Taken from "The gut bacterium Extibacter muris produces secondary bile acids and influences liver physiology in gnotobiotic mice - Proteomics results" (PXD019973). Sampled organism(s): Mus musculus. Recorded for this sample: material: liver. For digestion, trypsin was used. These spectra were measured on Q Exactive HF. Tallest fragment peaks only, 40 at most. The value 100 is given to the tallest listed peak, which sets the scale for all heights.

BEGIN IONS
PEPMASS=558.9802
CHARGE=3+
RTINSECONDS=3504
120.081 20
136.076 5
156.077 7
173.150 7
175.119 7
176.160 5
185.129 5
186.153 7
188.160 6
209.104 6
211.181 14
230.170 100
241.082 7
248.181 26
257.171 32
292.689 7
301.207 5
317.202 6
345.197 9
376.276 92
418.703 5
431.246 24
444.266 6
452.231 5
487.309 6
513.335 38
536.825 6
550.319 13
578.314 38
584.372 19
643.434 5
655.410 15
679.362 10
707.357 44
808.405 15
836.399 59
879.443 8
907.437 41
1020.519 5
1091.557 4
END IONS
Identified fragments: 376.276 -> y1, 513.335 -> y2, 257.171 -> y2(2+), 584.372 -> y3, 292.689 -> y3(2+), 655.410 -> y4, 317.202 -> b1, 431.246 -> b2, 578.314 -> b3, 707.357 -> b4, 836.399 -> b5, 907.437 -> b6, 1020.519 -> b7, 1091.557 -> b8, 550.319 -> a3, 679.362 -> a4, 808.405 -> a5, 879.443 -> a6, 185.129 -> int. AL, 209.104 -> int. AH, 120.081 -> imm(F), 230.170 -> intact tag
Best hit: [TMT6plex]-SNFEEALAAHK[TMT6plex] - 0.99
Molecular formula: C69[13C]8H121N17[15N]2O22; Calculated monoisotopic mass: 1673.9143 Da; Error: +2.7 ppm; Protein: Protein disulfide-isomerase (P4hb, P09103); Residues: 34-44; Organism: Mus musculus; Observed mass: 1673.919 Da